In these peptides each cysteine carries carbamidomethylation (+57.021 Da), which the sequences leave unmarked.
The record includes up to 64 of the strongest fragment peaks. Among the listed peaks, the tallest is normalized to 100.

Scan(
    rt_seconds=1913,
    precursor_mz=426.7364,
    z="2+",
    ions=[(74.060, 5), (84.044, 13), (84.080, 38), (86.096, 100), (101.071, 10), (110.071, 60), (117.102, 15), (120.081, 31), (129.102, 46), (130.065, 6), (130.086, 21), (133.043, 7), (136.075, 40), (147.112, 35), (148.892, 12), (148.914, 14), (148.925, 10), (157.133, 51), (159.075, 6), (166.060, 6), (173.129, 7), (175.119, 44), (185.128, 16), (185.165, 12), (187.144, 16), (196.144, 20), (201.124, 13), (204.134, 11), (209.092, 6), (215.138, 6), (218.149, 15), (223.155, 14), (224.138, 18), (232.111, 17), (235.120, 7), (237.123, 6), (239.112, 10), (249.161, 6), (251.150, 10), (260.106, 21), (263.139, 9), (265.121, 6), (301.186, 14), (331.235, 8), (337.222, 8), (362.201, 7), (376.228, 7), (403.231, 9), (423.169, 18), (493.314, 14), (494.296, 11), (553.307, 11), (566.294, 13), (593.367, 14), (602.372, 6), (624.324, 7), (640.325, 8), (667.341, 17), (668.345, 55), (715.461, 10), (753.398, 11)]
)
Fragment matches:
y1	147.112
y2	218.149
y3	331.235
y4	494.296
y5	593.367
y6	753.398
b2	260.106
y1-18	129.102
y1-17	130.086
y2-17	201.124
a2	232.111
int(CVY)	423.169
immonium K-17	84.080
immonium L/I	86.096
immonium C(cam)	133.043
immonium Y	136.075
Likeliest peptide: VCVYLAK (99%)
Modified residues: only the fixed ones
Calculated mass: 851.4575 Da
Mass error: +0.9 ppm
Backbone bonds with an ion: 6 of 6
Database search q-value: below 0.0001
Protein match: Uncharacterized protein (TGME49_229620, S8F6E9)
Protein's organism: Toxoplasma gondii
Precursor neutral mass: 851.458 Da

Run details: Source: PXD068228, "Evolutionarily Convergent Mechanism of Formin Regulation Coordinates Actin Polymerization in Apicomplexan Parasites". The material is from Toxoplasma gondii ME49. Experimental condition: strain: ME49; extract: in-gel tryptic digest. Proteins were proteolysed with trypsin. Tandem mass spectra were obtained on Orbitrap Eclipse.